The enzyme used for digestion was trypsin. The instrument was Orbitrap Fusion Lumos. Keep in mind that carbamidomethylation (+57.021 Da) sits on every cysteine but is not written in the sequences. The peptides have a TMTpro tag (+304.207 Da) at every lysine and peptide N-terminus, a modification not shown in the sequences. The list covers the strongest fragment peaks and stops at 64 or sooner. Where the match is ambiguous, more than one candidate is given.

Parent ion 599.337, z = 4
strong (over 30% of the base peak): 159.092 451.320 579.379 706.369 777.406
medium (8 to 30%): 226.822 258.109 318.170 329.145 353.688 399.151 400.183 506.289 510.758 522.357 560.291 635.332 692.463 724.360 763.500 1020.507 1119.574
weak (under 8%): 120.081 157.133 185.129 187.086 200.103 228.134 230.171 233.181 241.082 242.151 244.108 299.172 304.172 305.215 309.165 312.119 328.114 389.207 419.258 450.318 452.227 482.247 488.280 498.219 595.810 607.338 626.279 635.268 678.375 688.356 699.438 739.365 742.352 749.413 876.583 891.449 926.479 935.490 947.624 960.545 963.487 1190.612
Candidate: NSEAAWGVAQEAIAIGAK
Confidence: 0.99
PTMs: only the fixed ones
Monoisotopic mass: 2393.3200 Da
Explained intensity: 74%
Backbone bonds with an ion: 16 of 17
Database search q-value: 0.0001
Neutral mass: 2393.319 Da
Order not shown by the fragments: Q10-E11
Peak assignments: 579.379 = y3 | 777.406 = b5 | 451.320 = y1 | 706.369 = b4 | 159.092 = immonium W | 635.332 = b3 | 522.357 = y2 | 692.463 = y4 | 763.500 = y5 | 1020.507 = b7 | 329.145 = int(AQE) | 1119.574 = b8 | 258.109 = int(QE) | 506.289 = b2 | 400.183 = int(AQEA) | 1190.612 = b9 | 419.258 = b1 | 963.487 = b6 | 200.103 = int(AQ) | 749.413 = a5 | 678.375 = a4 | 876.583 = y6 | 157.133 = int(AI-CO) | 185.129 = int(AI) | 305.215 = intact tag | 244.108 = int(WG) | 607.338 = a3 | 488.280 = b2-H2O | 242.151 = int(AIG) | 228.134 = int(GVA) | 947.624 = y7 | 299.172 = int(VAQ) | 935.490 = a6 | 688.356 = b4-H2O